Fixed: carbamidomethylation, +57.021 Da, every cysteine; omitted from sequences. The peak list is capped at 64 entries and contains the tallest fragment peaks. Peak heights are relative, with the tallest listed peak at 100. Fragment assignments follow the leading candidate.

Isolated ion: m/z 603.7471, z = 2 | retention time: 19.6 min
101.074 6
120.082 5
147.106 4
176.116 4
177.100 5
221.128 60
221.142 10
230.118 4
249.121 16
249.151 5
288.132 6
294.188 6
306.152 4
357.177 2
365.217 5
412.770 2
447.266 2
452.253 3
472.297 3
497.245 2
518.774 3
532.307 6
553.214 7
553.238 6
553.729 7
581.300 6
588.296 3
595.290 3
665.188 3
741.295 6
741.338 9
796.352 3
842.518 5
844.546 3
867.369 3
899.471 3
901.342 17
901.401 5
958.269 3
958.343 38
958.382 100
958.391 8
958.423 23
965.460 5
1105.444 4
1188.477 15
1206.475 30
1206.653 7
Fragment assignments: 120.082 [imm(F)]; 221.128 [a2]; 249.121 [b2]; 288.132 [b3-18]; 294.188 [y2]; 306.152 [b3]; 365.217 [y3]; 452.253 [y4]; 553.214 [y9^2]; 581.300 [y5]; 741.338 [y6]; 901.342 [y7]; 958.382 [y8]; 1105.444 [y9]
Peptide: TFGCCESAFK
Reliability: near certain
Calculated mass: 1205.4845 Da
Intensity explained: 51%
Protein: Phospholipid scramblase (X801_03397, A0A1S8X216)
Protein positions: 92-101
Measured neutral mass: 1205.480 Da
Stretches of unproven order: F9-K10

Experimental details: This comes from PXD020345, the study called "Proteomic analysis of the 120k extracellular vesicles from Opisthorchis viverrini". Taxon: Opisthorchis viverrini. The study characterises the proteome of purified 120k extracellular vesicles secreted by adult Opisthorchis viverrini liver flukes. The vesicles were split by sequential extraction into surface peptides released by trypsin shaving, intravesicular cargo proteins and membrane proteins. Cargo and membrane proteins were each run on a gel and cut into five slices. The digest was prepared with trypsin. Measurements were performed with TripleTOF 6600 as the instrument.